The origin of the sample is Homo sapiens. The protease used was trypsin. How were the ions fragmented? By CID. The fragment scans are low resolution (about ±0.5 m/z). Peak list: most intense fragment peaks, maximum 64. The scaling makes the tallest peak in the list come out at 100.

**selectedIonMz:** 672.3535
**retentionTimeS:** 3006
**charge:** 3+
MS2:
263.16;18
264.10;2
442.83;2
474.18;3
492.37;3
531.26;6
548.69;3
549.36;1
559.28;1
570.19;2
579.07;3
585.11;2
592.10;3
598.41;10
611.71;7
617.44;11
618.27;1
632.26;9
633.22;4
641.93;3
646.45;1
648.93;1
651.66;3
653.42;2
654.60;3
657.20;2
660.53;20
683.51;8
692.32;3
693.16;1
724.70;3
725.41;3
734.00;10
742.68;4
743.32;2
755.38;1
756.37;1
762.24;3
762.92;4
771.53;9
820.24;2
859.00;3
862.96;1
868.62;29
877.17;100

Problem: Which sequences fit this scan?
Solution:
* [TMT6plex]-EYQPHVIVSTTGPNPF: very strong, 99%

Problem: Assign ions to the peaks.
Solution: 877.17 is b14++, 263.16 is y2, 734.00 is b11-H2O++, 598.41 is b8++, 632.26 is y6, 771.53 is b12++, 531.26 is y5, 633.22 is y6 13C, 474.18 is y4, 692.32 is b10++, 492.37 is b6++, 641.93 is b9++, 442.83 is b5++

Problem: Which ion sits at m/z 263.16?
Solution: m/z: 263.16 | Ion: y2 | Description: the last 2 residues (PF), charge 1+

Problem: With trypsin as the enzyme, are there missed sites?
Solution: No missed sites.